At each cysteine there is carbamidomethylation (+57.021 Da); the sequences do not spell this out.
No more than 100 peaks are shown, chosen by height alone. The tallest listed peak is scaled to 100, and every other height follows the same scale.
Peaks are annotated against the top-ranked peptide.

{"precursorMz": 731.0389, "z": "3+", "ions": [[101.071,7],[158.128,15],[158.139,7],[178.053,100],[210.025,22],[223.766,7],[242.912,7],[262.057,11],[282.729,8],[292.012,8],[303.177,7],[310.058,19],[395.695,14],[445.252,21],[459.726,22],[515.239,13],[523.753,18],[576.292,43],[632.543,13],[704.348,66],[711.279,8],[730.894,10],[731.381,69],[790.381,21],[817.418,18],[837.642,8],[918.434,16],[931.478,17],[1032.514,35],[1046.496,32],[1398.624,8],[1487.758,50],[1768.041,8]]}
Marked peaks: immonium Q 101.071, y2 303.177, b7^2+ 395.695, y4 445.252, b8^2+ 459.726, b9-NH3^2+ 515.239, b9^2+ 523.753, y5 576.292, y6 704.348, b7 790.381, b8 918.434, y8 931.478, y9 1032.514, b9 1046.496, b13 1487.758
Interpretation: (pyro)-QTIAHQQQQLTNLQMAAQR - confident
Mods: cyclisation to pyroglutamate on the N-terminus
Molecular formula: C91H151N31O30S
Error: -0.7 ppm
Matched intensity: 53%
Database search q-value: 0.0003
Protein match: Isoform 2 of Poly(U)-binding-splicing factor PUF60 (PUF60, Q9UHX1-2)
Residues: 86-104
Order taken from the database: Q1-Q7, N12-L13, Q18-R19

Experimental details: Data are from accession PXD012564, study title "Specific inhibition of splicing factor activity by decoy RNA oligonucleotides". The specimen is from Homo sapiens. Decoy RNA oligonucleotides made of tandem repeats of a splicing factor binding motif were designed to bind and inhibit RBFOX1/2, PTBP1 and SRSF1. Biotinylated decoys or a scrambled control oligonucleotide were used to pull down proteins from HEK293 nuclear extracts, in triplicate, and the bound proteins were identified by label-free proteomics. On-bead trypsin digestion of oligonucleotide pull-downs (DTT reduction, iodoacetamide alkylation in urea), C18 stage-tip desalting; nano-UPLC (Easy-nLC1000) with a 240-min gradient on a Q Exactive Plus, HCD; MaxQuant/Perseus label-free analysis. Conditions of this sample: strain: HEK293; material: nuclear extract; extract: biotinylated RNA oligonucleotide pull-down. Proteins were cut into peptides with trypsin. The peak lists were processed by MaxQuant, which moves fragments of known charge to their 1+ m/z.